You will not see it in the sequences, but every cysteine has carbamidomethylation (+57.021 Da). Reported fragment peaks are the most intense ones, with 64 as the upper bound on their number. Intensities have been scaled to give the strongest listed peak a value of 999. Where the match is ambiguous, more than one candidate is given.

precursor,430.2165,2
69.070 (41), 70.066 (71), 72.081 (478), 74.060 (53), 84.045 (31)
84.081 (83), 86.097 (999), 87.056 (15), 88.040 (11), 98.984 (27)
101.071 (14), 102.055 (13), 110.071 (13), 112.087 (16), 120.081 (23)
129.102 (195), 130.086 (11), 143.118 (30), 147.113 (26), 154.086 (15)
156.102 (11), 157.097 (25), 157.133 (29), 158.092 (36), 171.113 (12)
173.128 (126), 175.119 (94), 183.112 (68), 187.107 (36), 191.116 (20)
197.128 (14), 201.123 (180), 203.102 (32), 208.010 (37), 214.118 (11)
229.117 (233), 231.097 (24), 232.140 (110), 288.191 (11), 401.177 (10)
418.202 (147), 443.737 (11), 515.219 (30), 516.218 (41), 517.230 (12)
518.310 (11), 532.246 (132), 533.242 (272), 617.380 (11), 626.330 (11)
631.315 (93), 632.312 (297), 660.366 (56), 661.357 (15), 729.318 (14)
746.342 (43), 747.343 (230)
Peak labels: 175.119 [y1 +R]; 232.140 [y2 +G]; 418.202 [y4 +GE]; 532.246 [y5 +N]; 631.315 [y6 +V]; 746.342 [y7 +D]; 229.117 [b2 +ID]; 158.092 [y1-NH3]; 401.177 [y4-NH3]; 515.219 [y5-NH3]; 729.318 [y7-NH3]; 201.123 [a2]; 214.118 [int. VN]; 72.081 [Imm-V]; 84.045 [Imm-E-H2O]; 86.097 [Imm-L/I]; 87.056 [Imm-N]; 88.040 [Imm-D]; 102.055 [Imm-E]; 112.087 [Imm-R-NH3]
Potential peptides:
  IDVNGEGR 0.99
Elemental formula: C34H58N12O14
Precursor mass error: -1.3 ppm
Intensity explained: 57%
Cleavages seen: 6 of 7
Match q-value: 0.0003
From protein: Glutathione peroxidase (RAM_08375, A0A9R0NT89)
Taxon: Amycolatopsis mediterranei
Order not shown by the fragments: G5-E6

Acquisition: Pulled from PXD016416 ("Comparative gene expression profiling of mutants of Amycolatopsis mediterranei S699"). Taxon: Amycolatopsis mediterranei S699. Conditions of this sample: material: cells. enzyme=trypsin. Source instrument: Q Exactive.